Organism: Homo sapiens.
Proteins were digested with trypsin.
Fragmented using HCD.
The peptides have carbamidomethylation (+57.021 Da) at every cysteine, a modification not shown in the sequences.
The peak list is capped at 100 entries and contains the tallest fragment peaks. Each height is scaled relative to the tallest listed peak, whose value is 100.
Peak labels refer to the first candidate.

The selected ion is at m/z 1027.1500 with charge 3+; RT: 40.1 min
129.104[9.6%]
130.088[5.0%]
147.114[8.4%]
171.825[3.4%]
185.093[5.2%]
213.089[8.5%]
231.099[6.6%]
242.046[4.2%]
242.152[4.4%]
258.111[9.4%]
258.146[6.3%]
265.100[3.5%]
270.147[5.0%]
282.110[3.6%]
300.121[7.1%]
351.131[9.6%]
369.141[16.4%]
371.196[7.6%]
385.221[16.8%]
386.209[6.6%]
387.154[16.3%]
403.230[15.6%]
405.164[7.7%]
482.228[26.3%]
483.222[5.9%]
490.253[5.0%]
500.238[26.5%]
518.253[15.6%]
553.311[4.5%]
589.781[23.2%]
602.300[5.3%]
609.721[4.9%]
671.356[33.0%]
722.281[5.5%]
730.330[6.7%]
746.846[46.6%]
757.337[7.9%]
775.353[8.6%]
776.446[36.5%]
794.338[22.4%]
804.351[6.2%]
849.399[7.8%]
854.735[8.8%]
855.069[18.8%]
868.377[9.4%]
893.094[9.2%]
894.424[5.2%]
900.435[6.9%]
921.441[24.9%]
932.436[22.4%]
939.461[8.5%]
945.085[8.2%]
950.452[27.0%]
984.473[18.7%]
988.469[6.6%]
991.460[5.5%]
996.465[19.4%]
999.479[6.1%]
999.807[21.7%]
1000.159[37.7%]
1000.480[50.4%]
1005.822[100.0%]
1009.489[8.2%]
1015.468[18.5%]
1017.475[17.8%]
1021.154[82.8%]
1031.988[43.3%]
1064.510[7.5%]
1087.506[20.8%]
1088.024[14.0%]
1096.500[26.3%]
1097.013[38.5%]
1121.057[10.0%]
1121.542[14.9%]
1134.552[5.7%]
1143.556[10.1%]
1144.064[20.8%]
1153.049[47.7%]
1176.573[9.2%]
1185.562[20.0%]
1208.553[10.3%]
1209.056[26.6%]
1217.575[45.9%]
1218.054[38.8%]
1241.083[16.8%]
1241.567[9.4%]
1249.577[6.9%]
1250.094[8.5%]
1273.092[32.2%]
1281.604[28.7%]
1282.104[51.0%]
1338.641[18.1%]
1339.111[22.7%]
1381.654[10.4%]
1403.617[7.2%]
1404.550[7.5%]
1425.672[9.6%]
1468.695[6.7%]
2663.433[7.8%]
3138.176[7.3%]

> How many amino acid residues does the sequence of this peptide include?
A total of 26 residues.

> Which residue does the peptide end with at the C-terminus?
That is lysine (K).

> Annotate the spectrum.
147.11 y1 +K, 403.23 y3 +QQ, 794.34 y6 +EM[Oxidation]D, 589.78 y9++ +RLD, 746.85 y12++ +AQD, 804.35 y13++ +D, 868.38 y14++ +Q, 932.44 y15++ +K, 996.47 y16++ +Q, 1031.99 y17++ +A, 1096.50 y18++ +E, 1153.05 y19++ +L, 1217.58 y20++ +E, 1381.65 y23++ +SLQ, 921.44 y23+++, 950.45 y24+++ +S, 231.10 b2 +ET, 405.16 b4 +SS, 518.25 b5 +L, 775.35 b7 +QE, 1017.48 b9 +LE, 1143.56 b20++, 1281.60 b22++ +EM[Oxidation], 1339.11 b23++ +D, 129.10 y1-H2O, 130.09 y1-NH3, 258.15 y2-NH3, 385.22 y3-H2O, 386.21 y3-NH3, 1403.62 y11-H2O, 900.44 y15-CH4SO++, 1064.51 y18-CH4SO++, 1087.51 y18-H2O++, 1121.06 y19-CH4SO++, 1144.06 y19-H2O++, 1208.55 y20-H2O++, 1209.06 y20-NH3++, 213.09 b2-H2O, 300.12 b3-H2O, 387.15 b4-H2O, 500.24 b5-H2O, 757.34 b7-H2O, 999.48 b9-H2O, 1134.55 b20-H2O++, 1273.09 b22-NH3++, 490.25 a5, 1005.82 parent-CH4SO+++, 1021.15 parent-H2O+++, 242.15 int(LQ), 258.11 int(QE), 371.20 int(LQE), 1282.10 b22++ 13C

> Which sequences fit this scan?
ETSSLQELEAQKQDAQDRLDEM[Oxidation]DQQK - confident